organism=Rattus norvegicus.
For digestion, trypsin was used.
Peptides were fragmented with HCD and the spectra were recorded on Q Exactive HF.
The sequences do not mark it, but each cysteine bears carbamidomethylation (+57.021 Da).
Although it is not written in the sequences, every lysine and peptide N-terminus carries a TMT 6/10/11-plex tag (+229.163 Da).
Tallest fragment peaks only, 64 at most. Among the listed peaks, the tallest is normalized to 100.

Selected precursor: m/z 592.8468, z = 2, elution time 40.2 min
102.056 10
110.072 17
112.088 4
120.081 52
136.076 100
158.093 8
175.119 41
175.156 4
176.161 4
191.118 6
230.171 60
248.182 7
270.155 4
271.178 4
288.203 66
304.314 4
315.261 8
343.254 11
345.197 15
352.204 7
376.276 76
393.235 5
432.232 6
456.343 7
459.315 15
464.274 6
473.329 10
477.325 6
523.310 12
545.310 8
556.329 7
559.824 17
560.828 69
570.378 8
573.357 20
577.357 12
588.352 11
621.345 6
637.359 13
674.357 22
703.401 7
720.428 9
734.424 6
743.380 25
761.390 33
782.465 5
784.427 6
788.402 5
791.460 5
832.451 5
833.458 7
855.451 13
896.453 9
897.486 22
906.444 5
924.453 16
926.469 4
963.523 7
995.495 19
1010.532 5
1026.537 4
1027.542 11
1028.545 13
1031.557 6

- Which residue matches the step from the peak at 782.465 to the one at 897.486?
  Gap: 115.021 | Match: aspartate (D) | Residue mass: 115.027

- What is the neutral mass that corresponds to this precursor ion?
  In daltons, 1183.679, from (m/z − 1.00728) × 2.

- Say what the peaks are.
  112.088: immonium R-NH3
158.093: y1-NH3+
175.119: y1+
230.171: cleaved tag
271.178: y2-NH3+
288.203: y2+
315.261: a1+
343.254: b1+
456.343: b2+
570.378: b3+
782.465: b5+
897.486: b6+

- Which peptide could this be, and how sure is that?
  LLNPDDLR
How sure: 0.98

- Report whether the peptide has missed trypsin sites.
  Count: 0.

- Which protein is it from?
  Ankyrin repeat and LEM domain-containing protein 2 (Ankle2, Q7TP65), residues 77 to 84; number of other genes with the same peptide: 1.

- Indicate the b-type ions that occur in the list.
  b1, b2, b3, b5 and b6.

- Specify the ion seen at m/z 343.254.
  m/z 343.254 is identified as b1+, representing the first residue (L), charge 1+.